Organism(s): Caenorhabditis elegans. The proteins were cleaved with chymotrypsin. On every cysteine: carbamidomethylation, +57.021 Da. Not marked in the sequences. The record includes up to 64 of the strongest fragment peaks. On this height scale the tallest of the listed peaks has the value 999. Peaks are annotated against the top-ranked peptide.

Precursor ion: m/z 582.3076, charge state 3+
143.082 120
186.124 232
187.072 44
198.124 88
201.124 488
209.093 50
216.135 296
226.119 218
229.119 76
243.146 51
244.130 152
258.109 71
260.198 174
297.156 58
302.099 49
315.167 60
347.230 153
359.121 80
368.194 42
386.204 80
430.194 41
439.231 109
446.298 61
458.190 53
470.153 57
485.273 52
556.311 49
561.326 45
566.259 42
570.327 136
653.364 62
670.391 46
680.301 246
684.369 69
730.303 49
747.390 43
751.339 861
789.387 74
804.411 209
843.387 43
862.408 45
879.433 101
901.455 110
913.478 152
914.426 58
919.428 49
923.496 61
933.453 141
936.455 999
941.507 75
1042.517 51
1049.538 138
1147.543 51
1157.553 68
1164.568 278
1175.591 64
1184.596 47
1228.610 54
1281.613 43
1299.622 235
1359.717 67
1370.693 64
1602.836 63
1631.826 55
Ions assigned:
ion	m/z
y2	260.198
y3	347.230
y4	446.298
y5	561.326
y7	747.390
y8	804.411
y9	933.453
y11	1175.591
y13	1359.717
y15	1602.836
b2	143.082
b3	258.109
b4	386.204
b6	570.327
b7	684.369
b9	941.507
b12	1184.596
b13	1299.622
b4-H2O	368.194
b5-H2O	439.231
b9-H2O	923.496
b13-H2O	1281.613
int. GED	302.099
int. ADK	315.167
int. GGED	359.121
int. LNKE	485.273
Rank 1: AADKALNKEGGEDVSKL - confident
Theoretical neutral mass: 1743.9003 Da | Backbone bonds with an ion: 12 of 16 | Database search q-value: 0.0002 | Organism: Caenorhabditis elegans | Termini: one end was not made by the enzyme | Residues whose order the peaks leave open: A5-L6, G11-E12, K16-L17